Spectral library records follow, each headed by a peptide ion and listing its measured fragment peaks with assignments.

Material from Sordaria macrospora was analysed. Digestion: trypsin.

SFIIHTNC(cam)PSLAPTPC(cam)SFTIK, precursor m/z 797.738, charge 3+
167.08/5
171.11/9 int. PT-28
199.11/8 int. PT
207.11/14 a2
235.11/11 b2
258.09/4 int. C(cam)P
348.19/4 b3
492.19/3 int. PC(cam)SF
575.23/6
595.34/4 y5
598.34/5 b5
699.38/5 b6
706.33/4 int. PC(cam)SFTI
739.35/3
755.38/3 y6
773.32/5
792.35/4
795.41/5 b7-18
813.42/6 b7
852.43/84 y7
882.44/4
886.41/6
904.42/4
905.42/12
923.43/4
945.46/6 a8
953.47/11 y8
963.46/9
973.45/31 b8
1032.52/10 y9-18
1050.53/100 y9
1121.56/21 y10
1139.53/36 b10-18
1157.54/20 b10
1224.61/4
1252.60/5 b11-18
1270.61/3 b11
1271.63/5
1341.67/9 b12
1342.66/13
How sure: 0.90

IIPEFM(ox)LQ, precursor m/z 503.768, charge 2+
70.06/8 immonium P
84.04/7 immonium E-18
86.10/100 immonium L/I
101.07/6 immonium Q
102.06/8 immonium E
120.08/2 immonium F
130.05/18 y1-17
147.08/47 y1
166.05/3
196.64/5
199.11/4 int. PE-28
199.18/79 a2
214.09/4
227.10/16 int. PE
227.18/20 b2
233.13/3 int. M(ox)L-28
243.13/2 y2-17
260.16/14 y2
261.13/4 int. M(ox)L
295.11/13 int. FM(ox)
301.80/4
374.17/25 int. PEF
406.14/5 int. EFM(ox)-18
407.19/4 y3
424.15/2 int. EFM(ox)
434.14/2
452.15/4
457.21/8
490.27/2 y4-64
521.21/52 int. PEFM(ox)
542.30/4
554.26/1 y4
570.29/6
606.30/19
634.29/19 int. PEFM(ox)L
651.31/1
716.36/7 y6-64
747.38/2 b6
780.35/11 y6
815.38/7
How sure: 0.99

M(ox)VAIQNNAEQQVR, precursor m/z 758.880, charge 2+
136.08/4
155.12/10
157.13/4
175.12/13 y1
183.11/5 b2-64
197.02/3
219.12/54 a2
226.12/6
247.11/56 b2
249.16/6
254.15/13 b3-64
274.19/6 y2
290.15/5 a3
318.15/86 b3
367.23/4 b4-64
402.25/7 y3
403.24/11 a4
431.23/10 b4
530.30/19 y4
659.35/16 y5
730.38/18 y6
734.40/7
749.35/3
832.45/3
834.46/9
844.43/23 y7
850.40/12
941.43/6 y8-17
958.47/61 y8
1020.57/3
1021.55/3
1068.51/6 y9-18
1069.50/27 y9-17
1086.53/100 y9
1097.50/6 b10-18
1182.57/3
1199.61/66 y10
1253.61/9 y11-17
1270.65/62 y11
1379.70/3
How sure: 0.99

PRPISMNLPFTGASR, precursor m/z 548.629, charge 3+
120.08/6
129.10/6
169.13/4
175.12/4 y1
183.15/3
217.13/9
233.13/7
245.13/7 y2-17
254.16/6 b2
346.18/2 int. PFT
359.19/3 y7-18^2
368.19/7 y7^2
390.21/10 y4
398.71/7 b7^2
464.30/3 b4
474.23/3 y5-17
491.26/26 y5
533.32/5 b5-18
542.32/7
551.33/6 b5
585.83/4
638.33/23 y6
645.36/10
654.37/3
675.37/3
682.37/19 b6
692.39/9
699.37/3
717.37/5 y7-18
718.35/3 y7-17
735.38/100 y7
753.92/4
768.42/7 a7
779.39/3 b7-17
796.41/71 b7
848.46/2 y8
864.47/3
881.50/26 a8
882.49/4
909.50/17 b8
How sure: 0.99